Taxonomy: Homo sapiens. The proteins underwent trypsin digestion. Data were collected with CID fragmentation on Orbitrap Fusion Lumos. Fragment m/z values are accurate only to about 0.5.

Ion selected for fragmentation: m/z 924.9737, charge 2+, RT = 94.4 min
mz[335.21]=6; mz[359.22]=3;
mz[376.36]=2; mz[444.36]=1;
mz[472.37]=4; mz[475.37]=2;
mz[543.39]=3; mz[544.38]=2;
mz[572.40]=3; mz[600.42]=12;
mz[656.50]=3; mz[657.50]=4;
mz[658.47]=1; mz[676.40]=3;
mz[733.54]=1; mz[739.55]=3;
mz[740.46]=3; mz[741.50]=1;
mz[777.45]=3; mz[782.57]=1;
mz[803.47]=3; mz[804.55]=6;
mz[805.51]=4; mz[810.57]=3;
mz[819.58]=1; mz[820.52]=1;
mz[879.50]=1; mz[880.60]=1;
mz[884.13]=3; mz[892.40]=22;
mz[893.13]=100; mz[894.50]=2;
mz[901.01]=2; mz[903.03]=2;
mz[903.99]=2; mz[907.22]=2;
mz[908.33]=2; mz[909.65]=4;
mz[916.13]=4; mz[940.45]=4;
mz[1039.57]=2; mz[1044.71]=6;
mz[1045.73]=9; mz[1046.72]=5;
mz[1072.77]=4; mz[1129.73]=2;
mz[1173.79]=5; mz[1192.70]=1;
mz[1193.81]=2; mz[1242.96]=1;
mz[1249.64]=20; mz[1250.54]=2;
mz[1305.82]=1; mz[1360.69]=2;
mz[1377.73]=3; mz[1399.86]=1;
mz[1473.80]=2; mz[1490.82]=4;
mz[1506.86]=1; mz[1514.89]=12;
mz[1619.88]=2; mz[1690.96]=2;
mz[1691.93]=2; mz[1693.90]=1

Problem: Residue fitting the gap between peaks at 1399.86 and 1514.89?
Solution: Peak-to-peak difference 115.03; matches aspartate (D), residue mass 115.03.

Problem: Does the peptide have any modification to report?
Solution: Yes, specifically a TMT 6/10/11-plex tag on the N-terminus and carbamidomethylation on C12.

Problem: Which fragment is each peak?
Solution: 335.21: y2, 676.40: y5, 777.45: y6, 940.45: y7, 1039.57: y8, 1249.64: y10, 1377.73: y11, 1490.82: y12, 359.22: b1, 472.37: b2, 600.42: b3, 810.57: b5, 909.65: b6, 1072.77: b7, 1173.79: b8, 1399.86: b10, 1514.89: b11, 444.36: a2, 572.40: a3, 1044.71: a7, 916.13: p-H2O²⁺, 1250.54: y10 isotope

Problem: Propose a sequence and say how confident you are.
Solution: (+229.16)-ELQPIVYTPEDC(+57.02)R, confident, 99%